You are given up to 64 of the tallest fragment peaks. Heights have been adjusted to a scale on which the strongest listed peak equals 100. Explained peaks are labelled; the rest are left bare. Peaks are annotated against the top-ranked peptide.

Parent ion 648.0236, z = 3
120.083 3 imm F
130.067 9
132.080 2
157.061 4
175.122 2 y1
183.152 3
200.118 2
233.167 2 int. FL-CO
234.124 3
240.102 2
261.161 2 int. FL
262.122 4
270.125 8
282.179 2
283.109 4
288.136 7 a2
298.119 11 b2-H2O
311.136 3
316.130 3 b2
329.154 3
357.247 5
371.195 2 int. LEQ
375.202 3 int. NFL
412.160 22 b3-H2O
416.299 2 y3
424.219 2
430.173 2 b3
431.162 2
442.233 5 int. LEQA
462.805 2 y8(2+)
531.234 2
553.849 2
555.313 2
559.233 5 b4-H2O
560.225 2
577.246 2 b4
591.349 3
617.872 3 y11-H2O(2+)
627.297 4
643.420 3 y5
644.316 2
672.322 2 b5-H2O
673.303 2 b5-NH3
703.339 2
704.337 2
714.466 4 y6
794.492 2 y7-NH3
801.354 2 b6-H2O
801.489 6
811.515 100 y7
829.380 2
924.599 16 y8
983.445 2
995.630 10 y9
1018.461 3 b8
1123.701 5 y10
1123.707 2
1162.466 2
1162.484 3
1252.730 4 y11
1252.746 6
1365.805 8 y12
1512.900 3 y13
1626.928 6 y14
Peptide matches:
* EWNFLEQALPANLIKR, 0.99
Modified residues: none
Monoisotopic mass: 1941.0472 Da
Explained intensity: 71%
Cleavages seen: 12 of 15
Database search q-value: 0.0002
Residues the ladder does not order: E1-W2, N12-L13, I14-K15

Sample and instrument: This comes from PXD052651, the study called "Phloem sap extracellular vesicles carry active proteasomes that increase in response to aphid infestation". Taxon: Cucumis melo var. momordica. Recorded for this sample: material: phloem sap extracellular vesicles. Protein digestion was performed with trypsin. The peptides were measured on TripleTOF 5600.